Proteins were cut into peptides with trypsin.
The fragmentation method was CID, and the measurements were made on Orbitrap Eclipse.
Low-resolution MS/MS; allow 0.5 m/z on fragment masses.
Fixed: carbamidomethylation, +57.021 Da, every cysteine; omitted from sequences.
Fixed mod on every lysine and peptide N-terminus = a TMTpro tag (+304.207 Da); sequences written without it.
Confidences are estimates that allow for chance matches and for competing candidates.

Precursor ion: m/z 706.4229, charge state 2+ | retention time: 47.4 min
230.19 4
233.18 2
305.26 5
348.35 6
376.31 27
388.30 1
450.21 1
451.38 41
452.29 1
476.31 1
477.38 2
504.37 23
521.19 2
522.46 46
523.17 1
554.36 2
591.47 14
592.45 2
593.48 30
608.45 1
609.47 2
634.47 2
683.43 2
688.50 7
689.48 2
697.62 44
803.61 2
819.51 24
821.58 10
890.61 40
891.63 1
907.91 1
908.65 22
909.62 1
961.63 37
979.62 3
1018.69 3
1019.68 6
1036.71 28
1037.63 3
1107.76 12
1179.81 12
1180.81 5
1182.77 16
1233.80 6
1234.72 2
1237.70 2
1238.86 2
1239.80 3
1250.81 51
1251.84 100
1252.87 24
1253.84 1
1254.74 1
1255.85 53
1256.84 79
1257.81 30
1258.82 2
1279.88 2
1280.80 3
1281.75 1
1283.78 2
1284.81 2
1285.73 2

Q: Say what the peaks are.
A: 348.35 is a1+; 376.31 is b1+; 451.38 is y1+; 452.29 is y1+ isotope; 504.37 is b2+; 522.46 is y2+; 591.47 is b3+; 592.45 is b3+ isotope; 593.48 is y3+; 697.62 is precursor-H2O++; 819.51 is b5+; 821.58 is y5+; 890.61 is b6+; 908.65 is y6+; 909.62 is y6+ isotope; 961.63 is b7+; 1018.69 is y7-H2O+; 1019.68 is y7-NH3+; 1036.71 is y7+; 1037.63 is y7+ isotope

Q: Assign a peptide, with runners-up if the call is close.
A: AQSDLAAK
Confidence: confident
Lower-ranked matches: n/a

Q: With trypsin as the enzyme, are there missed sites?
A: No missed cleavages.

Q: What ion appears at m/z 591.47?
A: m/z 591.47 is due to b3+, that is, the first 3 residues (AQS), charge 1+.

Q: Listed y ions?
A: y1, y2, y3, y5, y6 and y7.

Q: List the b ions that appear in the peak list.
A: b1, b2, b3, b5, b6 and b7.